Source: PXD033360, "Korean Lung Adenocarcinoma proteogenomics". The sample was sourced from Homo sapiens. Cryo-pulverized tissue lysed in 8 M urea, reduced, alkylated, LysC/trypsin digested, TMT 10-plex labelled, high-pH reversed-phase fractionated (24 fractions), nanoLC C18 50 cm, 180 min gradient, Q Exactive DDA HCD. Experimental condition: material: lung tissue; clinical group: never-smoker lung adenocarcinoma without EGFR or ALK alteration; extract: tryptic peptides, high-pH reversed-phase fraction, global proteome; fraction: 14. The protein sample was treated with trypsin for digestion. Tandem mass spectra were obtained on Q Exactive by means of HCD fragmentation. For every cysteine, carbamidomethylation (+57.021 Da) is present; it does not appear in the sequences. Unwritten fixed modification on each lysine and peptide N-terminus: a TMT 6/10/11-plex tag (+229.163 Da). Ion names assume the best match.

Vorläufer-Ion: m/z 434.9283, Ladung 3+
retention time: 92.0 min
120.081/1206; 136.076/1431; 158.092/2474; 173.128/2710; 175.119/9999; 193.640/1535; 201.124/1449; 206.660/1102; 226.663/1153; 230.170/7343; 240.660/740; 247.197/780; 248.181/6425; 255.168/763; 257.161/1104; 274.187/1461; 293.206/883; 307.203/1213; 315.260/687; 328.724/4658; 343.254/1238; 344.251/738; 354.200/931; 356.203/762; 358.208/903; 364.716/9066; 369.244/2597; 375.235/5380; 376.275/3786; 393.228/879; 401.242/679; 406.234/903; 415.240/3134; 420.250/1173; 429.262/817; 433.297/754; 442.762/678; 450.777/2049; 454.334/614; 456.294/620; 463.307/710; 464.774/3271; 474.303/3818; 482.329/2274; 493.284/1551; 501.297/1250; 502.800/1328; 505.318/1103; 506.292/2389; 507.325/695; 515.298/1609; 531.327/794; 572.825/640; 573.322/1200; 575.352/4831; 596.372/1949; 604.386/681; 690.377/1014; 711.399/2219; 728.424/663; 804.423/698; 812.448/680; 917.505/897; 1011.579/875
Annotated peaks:
y1	175.119
y2	274.187
y3	375.235
y4	474.303
y5	575.352
y6	690.377
y7	804.423
y8	917.505
b1(2+)	193.640
b3(2+)	307.203
b4	728.424
b4(2+)	364.716
b5(2+)	415.240
b6(2+)	464.774
b7(2+)	515.298
y1-NH3	158.092
y2-NH3	257.161
y3-NH3	358.208
y4-H2O	456.294
b2-NH3	482.329
b3-NH3	596.372
b4-NH3	711.399
b4-NH3(2+)	356.203
b5-NH3	812.448
b5-H2O(2+)	406.234
b7-H2O	1011.579
b7-H2O(2+)	506.292
TV-CO internal	173.128
TV internal	201.124
TVTV internal	401.242
cleaved tag	230.170
Best candidate: RLNDTVTVR (0.99)
PTMs: only the fixed ones | Theoretical neutral mass: 1301.7618 Da | Error: +0.9 ppm | Bond coverage: 8 of 8 | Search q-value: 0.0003 | Species: Homo sapiens | Neutral mass: 1301.763 Da